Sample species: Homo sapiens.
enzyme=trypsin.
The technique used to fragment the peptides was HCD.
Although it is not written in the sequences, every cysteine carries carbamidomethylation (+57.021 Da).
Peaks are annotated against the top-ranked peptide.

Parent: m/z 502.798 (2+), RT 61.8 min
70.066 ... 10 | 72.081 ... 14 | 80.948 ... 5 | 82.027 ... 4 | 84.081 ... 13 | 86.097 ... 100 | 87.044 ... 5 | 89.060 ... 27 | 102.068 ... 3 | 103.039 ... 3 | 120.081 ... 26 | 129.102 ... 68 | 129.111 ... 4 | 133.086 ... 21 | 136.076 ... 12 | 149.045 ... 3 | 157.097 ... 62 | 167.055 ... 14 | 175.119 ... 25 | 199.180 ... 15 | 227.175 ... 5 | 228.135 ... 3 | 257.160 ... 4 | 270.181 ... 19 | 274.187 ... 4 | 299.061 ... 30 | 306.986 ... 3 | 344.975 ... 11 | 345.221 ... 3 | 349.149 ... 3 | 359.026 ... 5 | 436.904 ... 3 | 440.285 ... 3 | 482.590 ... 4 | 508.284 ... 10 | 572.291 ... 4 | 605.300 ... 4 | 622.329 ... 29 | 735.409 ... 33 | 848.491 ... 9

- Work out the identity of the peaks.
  [(175.119, "y1 +R"), (274.187, "y2 +V"), (345.221, "y3 +A"), (508.284, "y4 +Y"), (622.329, "y5 +N"), (735.409, "y6 +L"), (848.491, "y7 +L"), (157.097, "b1 +(+43.01)-L"), (270.181, "b2 +L"), (257.160, "y2-NH3"), (605.300, "y5-NH3"), (129.102, "a1"), (199.180, "int(LL-CO)"), (227.175, "int(LL)"), (228.135, "int(LN)"), (349.149, "int(NYA)"), (72.081, "imm V"), (86.097, "imm L/I"), (136.076, "imm Y")]

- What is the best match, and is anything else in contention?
  (+43.01)-LLLNYAVR
Est. probability: 99%

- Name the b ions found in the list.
  b1 and b2.

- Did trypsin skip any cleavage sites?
  No missed sites.